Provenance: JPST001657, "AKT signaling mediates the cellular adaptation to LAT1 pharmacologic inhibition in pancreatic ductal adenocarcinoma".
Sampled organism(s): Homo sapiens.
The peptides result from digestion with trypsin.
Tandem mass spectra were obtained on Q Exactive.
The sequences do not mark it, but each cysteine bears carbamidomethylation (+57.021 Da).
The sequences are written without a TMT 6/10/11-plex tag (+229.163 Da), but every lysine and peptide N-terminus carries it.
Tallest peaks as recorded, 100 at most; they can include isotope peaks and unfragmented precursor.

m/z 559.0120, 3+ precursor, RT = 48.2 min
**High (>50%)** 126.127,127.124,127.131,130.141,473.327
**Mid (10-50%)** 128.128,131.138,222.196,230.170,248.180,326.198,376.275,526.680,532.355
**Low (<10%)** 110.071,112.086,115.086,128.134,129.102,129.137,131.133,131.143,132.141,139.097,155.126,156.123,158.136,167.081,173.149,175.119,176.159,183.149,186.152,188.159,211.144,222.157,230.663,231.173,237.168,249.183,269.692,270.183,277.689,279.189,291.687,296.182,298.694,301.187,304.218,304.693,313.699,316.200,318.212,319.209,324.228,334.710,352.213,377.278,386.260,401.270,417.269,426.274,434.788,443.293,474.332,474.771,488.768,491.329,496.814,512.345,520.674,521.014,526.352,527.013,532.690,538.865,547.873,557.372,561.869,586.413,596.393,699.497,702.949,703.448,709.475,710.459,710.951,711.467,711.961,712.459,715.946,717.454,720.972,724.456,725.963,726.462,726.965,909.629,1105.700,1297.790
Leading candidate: GRRS[Phospho]PILLPK (0.99)
Modifications: phosphorylation on S4
Formula: C67[13C]8H134N19[15N]2O19P
Calculated mass: 1674.0112 Da
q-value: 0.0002
Protein match: Protein bicaudal D homolog 2 (BICD2, Q8TD16)
Location: 579-588
Observed mass: 1674.014 Da
Residues whose order the peaks leave open: G1-R2, R3-S4, P5-I6
Fragment assignments: 130.141 reporter ion | 127.131 reporter ion | 126.127 reporter ion | 127.124 reporter ion | 473.327 y2 | 131.138 reporter ion | 230.170 whole tag | 128.128 reporter ion | 376.275 y1 | 526.352 precursor-H3PO4 3+ | 237.168 y2 2+ | 324.228 internal PIL | 334.710 b4-H3PO4 2+ | 586.413 y3 | 128.134 reporter ion | 474.332 y2 isotope | 291.687 b3-NH3 2+ | 129.137 reporter ion | 231.173 whole tag isotope | 699.497 y4 | 131.133 reporter ion | 909.629 y6 | 488.768 b6 2+ | 112.086 imm(R-NH3) | 131.143 reporter ion | 377.278 y1 isotope | 132.141 reporter ion isotope | 443.293 b2